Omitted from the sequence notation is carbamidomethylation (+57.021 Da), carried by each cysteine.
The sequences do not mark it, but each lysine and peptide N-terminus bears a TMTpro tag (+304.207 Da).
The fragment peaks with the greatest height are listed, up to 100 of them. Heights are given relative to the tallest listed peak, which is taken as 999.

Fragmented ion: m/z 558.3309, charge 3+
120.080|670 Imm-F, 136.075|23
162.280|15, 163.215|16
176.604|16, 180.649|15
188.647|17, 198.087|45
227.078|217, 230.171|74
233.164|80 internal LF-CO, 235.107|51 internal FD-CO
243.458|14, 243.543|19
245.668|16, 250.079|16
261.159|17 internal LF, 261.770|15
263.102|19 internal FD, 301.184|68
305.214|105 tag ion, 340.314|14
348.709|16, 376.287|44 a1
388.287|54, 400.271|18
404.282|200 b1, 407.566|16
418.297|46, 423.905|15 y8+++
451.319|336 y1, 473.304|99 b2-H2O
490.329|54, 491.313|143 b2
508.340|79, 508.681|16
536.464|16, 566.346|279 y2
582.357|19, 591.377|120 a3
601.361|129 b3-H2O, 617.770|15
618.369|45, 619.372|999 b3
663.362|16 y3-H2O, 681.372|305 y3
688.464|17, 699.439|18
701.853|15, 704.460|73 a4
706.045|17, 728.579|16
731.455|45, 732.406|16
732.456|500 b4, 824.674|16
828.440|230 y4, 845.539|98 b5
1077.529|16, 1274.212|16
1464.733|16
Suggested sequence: VSQILFDDK [very high]
Mods: only the fixed ones
Formula: C64[13C]14H127N13[15N]4O22
Precursor mass error: +1.0 ppm
Backbone bonds with an ion: 8 of 8
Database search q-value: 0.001

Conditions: Digestion was done with trypsin. Instrument for these spectra: Orbitrap Exploris 480. Note that fragments of known charge are reported as if singly charged.